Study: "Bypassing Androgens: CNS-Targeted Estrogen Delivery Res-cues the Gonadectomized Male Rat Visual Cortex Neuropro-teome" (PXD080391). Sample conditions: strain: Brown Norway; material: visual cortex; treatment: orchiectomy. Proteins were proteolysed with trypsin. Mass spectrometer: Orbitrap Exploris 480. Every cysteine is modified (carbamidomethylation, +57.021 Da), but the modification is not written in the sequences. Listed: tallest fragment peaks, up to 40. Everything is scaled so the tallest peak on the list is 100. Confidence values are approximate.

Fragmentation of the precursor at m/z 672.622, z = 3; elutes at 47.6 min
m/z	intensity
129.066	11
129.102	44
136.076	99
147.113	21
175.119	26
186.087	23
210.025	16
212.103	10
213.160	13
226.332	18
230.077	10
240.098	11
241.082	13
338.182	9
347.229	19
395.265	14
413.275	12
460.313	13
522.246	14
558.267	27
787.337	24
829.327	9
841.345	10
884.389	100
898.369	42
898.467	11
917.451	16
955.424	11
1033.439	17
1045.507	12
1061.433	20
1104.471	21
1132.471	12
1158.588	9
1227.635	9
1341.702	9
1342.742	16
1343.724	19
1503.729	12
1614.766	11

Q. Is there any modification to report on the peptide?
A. No modifications to list.

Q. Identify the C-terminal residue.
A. Arginine, R.

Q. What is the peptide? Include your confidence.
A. YRDNYEGYAPNDGYYR
Confidence: very strong, 99%
Other possibilities: nothing close

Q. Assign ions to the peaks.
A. immonium Y at 136.076, y1 at 175.119, int PN at 212.103, int DN at 230.077, y2 at 338.182, y4 at 558.267, y6 at 787.337, b6 at 841.345, y7 at 884.389, b7 at 898.369, y8 at 955.424, a8 at 1033.439, b8 at 1061.433, a9 at 1104.471, b9 at 1132.471

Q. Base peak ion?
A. Peak at m/z 884.389, assigned y7: the last 7 residues (PNDGYYR), charge 1+.

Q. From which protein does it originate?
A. Synaptic vesicle glycoprotein 2B (Sv2b, Q63564), residues 6 to 21.

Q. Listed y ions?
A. y1, y2, y4, y6, y7 and y8.